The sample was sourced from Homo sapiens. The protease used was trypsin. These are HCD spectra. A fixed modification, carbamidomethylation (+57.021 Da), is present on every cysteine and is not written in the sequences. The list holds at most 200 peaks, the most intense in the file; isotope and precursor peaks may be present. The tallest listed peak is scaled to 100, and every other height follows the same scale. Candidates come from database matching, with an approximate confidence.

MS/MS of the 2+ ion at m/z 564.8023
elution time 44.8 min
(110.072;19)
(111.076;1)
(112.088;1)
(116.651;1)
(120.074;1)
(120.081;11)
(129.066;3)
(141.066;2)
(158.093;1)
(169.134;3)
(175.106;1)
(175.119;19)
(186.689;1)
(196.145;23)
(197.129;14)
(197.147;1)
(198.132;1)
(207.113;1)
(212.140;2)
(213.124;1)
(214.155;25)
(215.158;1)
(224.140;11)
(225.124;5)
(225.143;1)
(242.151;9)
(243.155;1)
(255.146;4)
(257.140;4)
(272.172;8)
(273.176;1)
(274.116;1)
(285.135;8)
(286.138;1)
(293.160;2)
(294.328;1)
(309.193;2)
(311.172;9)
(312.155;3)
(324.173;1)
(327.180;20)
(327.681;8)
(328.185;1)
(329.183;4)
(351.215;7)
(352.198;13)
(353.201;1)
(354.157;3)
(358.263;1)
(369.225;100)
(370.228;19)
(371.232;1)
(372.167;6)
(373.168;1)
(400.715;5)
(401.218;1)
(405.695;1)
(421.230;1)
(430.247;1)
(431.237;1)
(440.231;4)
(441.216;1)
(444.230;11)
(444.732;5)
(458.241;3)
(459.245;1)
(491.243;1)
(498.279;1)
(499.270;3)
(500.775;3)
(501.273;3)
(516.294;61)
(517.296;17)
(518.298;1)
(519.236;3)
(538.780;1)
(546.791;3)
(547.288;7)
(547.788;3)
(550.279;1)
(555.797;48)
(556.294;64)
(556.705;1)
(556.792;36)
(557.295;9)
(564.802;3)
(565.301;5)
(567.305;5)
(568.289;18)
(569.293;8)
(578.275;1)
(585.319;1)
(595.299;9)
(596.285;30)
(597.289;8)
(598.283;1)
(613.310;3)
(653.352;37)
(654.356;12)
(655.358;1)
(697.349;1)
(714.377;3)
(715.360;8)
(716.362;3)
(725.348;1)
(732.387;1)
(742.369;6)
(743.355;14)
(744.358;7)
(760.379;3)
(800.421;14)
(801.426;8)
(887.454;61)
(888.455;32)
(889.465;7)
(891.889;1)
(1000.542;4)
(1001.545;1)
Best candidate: QLSFHFPPR
Probability correct: 99%
PTMs: none | Chemical formula: C54H77N15O12 | Precursor error: +2.2 ppm | Share of listed intensity explained: 86% | Taxon: Homo sapiens | Measured neutral mass: 1127.590 Da | Residues whose order the peaks leave open: none
Peak annotations: H immonium = 110.072; H immonium iso1 = 111.076; R-NH3 immonium = 112.088; F immonium = 120.081; y1-NH3 = 158.093; y1 = 175.119; a2 = 214.155; a2 iso1 = 215.158; b2-H2O = 224.140; b2-NH3 = 225.124; b2-H2O iso1 = 225.143; b2 = 242.151; b2 iso1 = 243.155; y2-NH3 = 255.146; int(FH-CO) = 257.140; y2 = 272.172; y2 iso1 = 273.176; int(FH) = 285.135; int(FH) iso1 = 286.138; b3-H2O = 311.172; b3-NH3 = 312.155; y5^2 = 327.180; y5^2 iso1 = 327.681; y5^2 iso2 = 328.185; b3 = 329.183; y3-H2O = 351.215; y3-NH3 = 352.198; y3-NH3 iso1 = 353.201; int(SFH-H2O) = 354.157; y3 = 369.225; y3 iso1 = 370.228; y3 iso2 = 371.232; int(SFH) = 372.167; int(SFH) iso1 = 373.168; y6^2 = 400.715; y6^2 iso1 = 401.218; y7^2 = 444.230; y7^2 iso1 = 444.732; b4-H2O = 458.241; b4-H2O iso1 = 459.245; y4-NH3 = 499.270; y8^2 = 500.775; y8^2 iso1 = 501.273; y4 = 516.294; y4 iso1 = 517.296; y4 iso2 = 518.298; int(SFHF) = 519.236; parent-H2O^2 = 555.797; parent-NH3^2 = 556.294; parent-NH3^2 iso1 = 556.792; parent-NH3^2 iso2 = 557.295; parent^2 = 564.802; a5 = 585.319; b5-H2O = 595.299; b5-NH3 = 596.285; b5-NH3 iso1 = 597.289; b5 = 613.310; y5 = 653.352; y5 iso1 = 654.356; y5 iso2 = 655.358; a6 = 732.387; b6-H2O = 742.369; b6-NH3 = 743.355; b6-NH3 iso1 = 744.358; b6 = 760.379; y6 = 800.421; y6 iso1 = 801.426; y7 = 887.454; y7 iso1 = 888.455; y7 iso2 = 889.465; y8 = 1000.542; y8 iso1 = 1001.545